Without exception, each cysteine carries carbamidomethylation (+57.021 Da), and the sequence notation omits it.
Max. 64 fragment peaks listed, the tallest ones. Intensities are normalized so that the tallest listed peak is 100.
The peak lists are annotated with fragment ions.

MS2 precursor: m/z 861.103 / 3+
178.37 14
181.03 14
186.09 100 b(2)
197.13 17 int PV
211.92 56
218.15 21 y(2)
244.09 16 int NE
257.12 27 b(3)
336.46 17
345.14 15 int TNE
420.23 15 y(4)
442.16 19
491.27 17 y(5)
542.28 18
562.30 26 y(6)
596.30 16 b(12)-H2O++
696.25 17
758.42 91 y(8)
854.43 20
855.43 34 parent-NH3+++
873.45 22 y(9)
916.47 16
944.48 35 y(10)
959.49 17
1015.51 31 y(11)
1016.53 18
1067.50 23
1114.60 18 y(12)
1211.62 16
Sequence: GQAPVNKDLATNEEVAADPVAAAMAK
Match probability: 0.90
Also possible: n/a
Calculated mass: 2580.2854 Da | Explained intensity: 65% | Backbone bonds with an ion: 11 of 25 | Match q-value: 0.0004 | Measured neutral mass: 2580.287 Da

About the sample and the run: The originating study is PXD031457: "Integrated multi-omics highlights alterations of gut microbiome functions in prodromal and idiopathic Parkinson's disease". Experimental condition: organism: human gut metagenome; material: feces. Proteins were subjected to digestion with trypsin. The measurements were made on Q Exactive HF.